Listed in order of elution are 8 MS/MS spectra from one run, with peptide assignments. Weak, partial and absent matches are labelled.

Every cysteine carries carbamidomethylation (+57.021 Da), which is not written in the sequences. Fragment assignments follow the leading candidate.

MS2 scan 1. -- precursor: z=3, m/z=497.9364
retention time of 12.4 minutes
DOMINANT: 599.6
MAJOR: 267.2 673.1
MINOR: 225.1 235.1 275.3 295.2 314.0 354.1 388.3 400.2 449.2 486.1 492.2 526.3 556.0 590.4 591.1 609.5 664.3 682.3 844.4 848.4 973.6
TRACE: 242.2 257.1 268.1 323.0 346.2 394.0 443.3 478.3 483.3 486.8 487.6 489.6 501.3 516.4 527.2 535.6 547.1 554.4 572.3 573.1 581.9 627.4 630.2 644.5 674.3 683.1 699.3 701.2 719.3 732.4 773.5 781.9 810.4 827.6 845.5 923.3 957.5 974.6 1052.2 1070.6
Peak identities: 267.2 a2, 275.3 y2, 295.2 b2, 388.3 y3, 449.2 y11+++ or b11+++, 492.2 p-H2O+++, 516.4 y4, 556.0 y9++, 590.4 y10-H2O++, 599.6 y10++, 609.5 b10++, 644.5 y5, 673.1 y11++, 719.3 b6, 773.5 y6, 848.4 b7, 973.6 y8, 974.6 y8 M+1
Call: FFSHEAEQKIKK [0.99]
Modifications: none
Formula: C69H106N18O19

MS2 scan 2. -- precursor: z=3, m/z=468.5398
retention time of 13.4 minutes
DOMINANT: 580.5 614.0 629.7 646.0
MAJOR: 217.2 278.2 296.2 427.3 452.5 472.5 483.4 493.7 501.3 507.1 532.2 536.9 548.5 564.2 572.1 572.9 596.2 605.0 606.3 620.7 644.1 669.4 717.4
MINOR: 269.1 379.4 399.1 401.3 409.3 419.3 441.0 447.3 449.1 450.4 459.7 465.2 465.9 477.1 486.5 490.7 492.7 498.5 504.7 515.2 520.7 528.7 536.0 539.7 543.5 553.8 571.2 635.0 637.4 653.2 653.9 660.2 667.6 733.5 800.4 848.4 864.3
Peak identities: 217.2 a2, 278.2 y2, 449.1 y4, 501.3 y8++, 507.1 b9++, 536.9 y9++, 580.5 y10++, 596.2 y5, 629.7 b11++, 646.0 y11++, 733.5 y6, 864.3 y7
Call: LMSAHMHM[+15.9949]GNMK [0.55]; alternatively LMSAHMHMGNM[+15.9949]K [0.35]; alternatively LM[+15.9949]SAHMHMGNMK [0.05]
The site of the modification is ambiguous.

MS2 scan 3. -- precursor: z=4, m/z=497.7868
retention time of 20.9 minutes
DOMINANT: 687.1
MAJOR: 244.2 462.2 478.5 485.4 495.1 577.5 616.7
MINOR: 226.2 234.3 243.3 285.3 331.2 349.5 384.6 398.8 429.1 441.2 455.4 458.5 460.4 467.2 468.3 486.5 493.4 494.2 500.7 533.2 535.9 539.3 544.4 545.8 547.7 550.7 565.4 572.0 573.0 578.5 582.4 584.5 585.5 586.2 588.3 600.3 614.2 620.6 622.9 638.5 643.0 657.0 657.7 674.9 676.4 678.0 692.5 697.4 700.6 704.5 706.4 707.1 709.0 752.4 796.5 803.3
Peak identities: 243.3 b4++, 244.2 y2, 285.3 b2, 331.2 y3, 460.4 y4-H2O, 478.5 y4, 485.4 b4, 486.5 b4 M+1, 573.0 b9++, 577.5 y5, 578.5 y5 M+1, 616.7 b5, 638.5 y11++, 657.0 b11++, 676.4 y6, 687.1 y12++, 803.3 y14++
Call: RQVTMPFRKPAVVFSPK [0.99]
Modifications: none
Formula: C92H150N26O21S

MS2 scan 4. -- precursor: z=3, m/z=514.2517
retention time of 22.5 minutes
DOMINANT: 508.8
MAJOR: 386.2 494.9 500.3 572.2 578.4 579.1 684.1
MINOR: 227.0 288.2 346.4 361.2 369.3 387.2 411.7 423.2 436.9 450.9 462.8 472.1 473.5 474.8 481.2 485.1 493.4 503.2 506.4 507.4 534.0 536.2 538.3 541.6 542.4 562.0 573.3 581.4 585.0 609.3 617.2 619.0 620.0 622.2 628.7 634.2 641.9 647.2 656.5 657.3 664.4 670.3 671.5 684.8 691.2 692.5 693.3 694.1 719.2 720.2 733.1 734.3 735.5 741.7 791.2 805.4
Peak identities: 386.2 b4, 387.2 b4 M+1, 411.7 y7++, 500.3 y4-NH3, 541.6 b10++, 572.2 b5, 578.4 y9++, 664.4 y5 or y11++, 719.2 b6, 720.2 b6 M+1
Call: RGGDWFASFGRER [0.99]
Modifications: none
Formula: C68H97N23O19

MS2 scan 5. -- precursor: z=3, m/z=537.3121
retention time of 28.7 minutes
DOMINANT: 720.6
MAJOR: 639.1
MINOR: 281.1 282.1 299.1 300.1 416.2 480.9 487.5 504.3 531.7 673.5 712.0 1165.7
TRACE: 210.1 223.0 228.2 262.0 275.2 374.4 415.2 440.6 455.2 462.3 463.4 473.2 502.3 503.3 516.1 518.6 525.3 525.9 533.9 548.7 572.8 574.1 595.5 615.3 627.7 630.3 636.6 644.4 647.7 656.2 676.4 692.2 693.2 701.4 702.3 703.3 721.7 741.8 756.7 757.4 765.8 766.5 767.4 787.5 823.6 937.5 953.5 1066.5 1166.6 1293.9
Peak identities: 275.2 y2, 374.4 y3, 487.5 y4, 639.1 y10++, 673.5 y5, 676.4 b6, 720.6 y11++, 787.5 y6, 937.5 b8
Call: GLYSRVFNWLVKK [0.99]
Modifications: none
Formula: C78H120N20O17

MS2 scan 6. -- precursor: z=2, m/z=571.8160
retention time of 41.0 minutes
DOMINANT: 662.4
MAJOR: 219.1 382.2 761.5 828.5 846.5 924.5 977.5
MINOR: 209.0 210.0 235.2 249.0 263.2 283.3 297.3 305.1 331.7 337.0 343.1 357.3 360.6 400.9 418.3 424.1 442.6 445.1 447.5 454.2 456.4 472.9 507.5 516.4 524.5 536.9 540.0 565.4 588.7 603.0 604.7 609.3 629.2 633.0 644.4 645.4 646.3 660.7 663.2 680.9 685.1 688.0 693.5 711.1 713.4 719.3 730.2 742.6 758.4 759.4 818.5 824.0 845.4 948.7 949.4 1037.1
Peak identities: 219.1 b2, 283.3 y5++, 305.1 y3, 331.7 y6++, 382.2 b3, 418.3 y4, 565.4 y5, 644.4 y6-H2O, 645.4 y6-NH3, 662.4 y6, 663.2 y6 M+1, 761.5 y7, 924.5 y8
Call: AFYVPFLSAK [0.99]
Modifications: none
Formula: C58H83N11O13

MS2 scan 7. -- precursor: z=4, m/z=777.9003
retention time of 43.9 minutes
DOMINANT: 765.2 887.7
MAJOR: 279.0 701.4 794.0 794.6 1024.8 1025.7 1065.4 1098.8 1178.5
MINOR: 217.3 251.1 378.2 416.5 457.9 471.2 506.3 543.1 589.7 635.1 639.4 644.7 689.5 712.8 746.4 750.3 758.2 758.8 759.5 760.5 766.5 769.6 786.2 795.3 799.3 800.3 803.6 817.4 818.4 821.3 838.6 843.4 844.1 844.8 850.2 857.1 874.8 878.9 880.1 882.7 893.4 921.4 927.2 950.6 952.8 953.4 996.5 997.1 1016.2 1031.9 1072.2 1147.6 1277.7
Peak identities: 416.5 y3, 457.9 b10++, 471.2 b5, 644.7 y11++, 689.5 b7, 701.4 y12++, 746.4 b8, 765.2 y21+++, 794.0 y14++, 799.3 b9-H2O, 800.3 b9-NH3, 817.4 b9, 818.4 b9 M+1, 843.4 y15++, 952.8 y17++, 996.5 y18++, 1024.8 y19++
Call: SPSQAAFGAPFGSMSVADLGSLTRLEDKIR [0.90]
Modifications: none
Formula: C135H218N38O44S

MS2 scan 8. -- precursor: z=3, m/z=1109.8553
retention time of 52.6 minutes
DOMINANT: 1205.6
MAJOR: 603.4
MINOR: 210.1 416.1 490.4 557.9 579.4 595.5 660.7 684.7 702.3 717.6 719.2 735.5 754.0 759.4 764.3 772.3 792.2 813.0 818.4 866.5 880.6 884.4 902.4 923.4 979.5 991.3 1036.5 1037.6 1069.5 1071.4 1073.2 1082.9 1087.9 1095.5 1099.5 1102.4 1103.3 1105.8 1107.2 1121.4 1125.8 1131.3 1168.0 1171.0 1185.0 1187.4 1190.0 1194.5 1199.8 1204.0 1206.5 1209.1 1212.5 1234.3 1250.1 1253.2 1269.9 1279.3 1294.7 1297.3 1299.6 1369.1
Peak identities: 416.1 y3, 490.4 y8++, 579.4 y4, 603.4 y10++, 684.7 y11++, 702.3 b6-NH3, 719.2 b6, 735.5 y6, 813.0 b14++, 866.5 b7, 902.4 y15++, 923.4 b8, 979.5 y8, 1036.5 b9, 1037.6 b9 M+1, 1205.6 y10, 1206.5 y10 M+1, 1297.3 b22++
Call: YAIQQDFGICTLDVAYTYPEDEGVYQLR [0.90]
Modifications: only the fixed ones
Formula: C150H219N35O49S

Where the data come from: Sample origin: Caenorhabditis elegans. Recorded for this sample: strain: N2; genotype: wild type; material: whole worms; time: young adult; extract: amyloid enrichment (water-recovered, NaCl-precipitated insoluble fraction). The digestion used trypsin. Acquired on Orbitrap Fusion Lumos with HCD. The fragment scans are low resolution (about ±0.5 m/z).